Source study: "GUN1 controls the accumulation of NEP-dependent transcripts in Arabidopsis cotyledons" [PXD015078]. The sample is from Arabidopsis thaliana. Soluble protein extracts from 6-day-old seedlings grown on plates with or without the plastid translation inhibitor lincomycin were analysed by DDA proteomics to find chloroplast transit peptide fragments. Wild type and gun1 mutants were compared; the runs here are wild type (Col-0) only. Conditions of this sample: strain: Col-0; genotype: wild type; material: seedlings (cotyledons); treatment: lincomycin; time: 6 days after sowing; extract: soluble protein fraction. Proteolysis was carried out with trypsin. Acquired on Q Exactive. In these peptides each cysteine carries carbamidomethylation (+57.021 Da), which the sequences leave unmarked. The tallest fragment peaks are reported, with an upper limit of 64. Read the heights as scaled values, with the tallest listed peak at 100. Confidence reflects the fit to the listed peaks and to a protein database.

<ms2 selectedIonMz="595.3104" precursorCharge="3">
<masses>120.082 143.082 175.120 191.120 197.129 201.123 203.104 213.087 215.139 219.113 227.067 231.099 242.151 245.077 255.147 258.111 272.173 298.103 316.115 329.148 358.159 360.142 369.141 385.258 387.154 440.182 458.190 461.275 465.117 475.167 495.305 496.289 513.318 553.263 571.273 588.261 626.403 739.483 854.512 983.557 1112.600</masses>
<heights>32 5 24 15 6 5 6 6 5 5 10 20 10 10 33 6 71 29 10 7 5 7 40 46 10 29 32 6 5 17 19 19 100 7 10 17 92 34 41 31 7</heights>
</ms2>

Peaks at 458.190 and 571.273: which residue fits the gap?
A gap of 113.083 fits leucine or isoleucine (L/I), residue mass 113.084.

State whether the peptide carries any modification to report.
No, there is none to report.

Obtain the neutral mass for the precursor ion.
Using (m/z − 1.00728) × 3, the mass is 1782.909 Da.

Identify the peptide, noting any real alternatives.
EDAAAITEEDLLQIPR
Match probability: 99%
Next best: none in contention

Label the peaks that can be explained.
143.08 internal AA
175.12 y1
197.13 internal IT-H2O
203.10 internal TE-CO
213.09 internal TE-H2O
215.14 internal IT
227.07 b2-H2O
231.10 internal TE
242.15 internal LQ
245.08 b2
255.15 y2-NH3
258.11 internal DAA
272.17 y2
298.10 b3-H2O
316.12 b3
329.15 internal DAAA
360.14 internal TEE
369.14 b4-H2O
385.26 y3
387.15 b4
440.18 b5-H2O
458.19 b5
475.17 internal TEED
495.31 y4-H2O
496.29 y4-NH3
513.32 y4
553.26 b6-H2O
571.27 b6
626.40 y5
739.48 y6
854.51 y7
983.56 y8
1112.60 y9

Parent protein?
Malate synthase (MLS, Q9LZC3), residues 411 to 426; it is shared, with other genes numbering 4.

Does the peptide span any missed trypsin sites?
No missed cleavages.

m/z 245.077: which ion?
The signal at m/z 245.077 corresponds to b2, namely the first 2 residues (ED), charge 1+.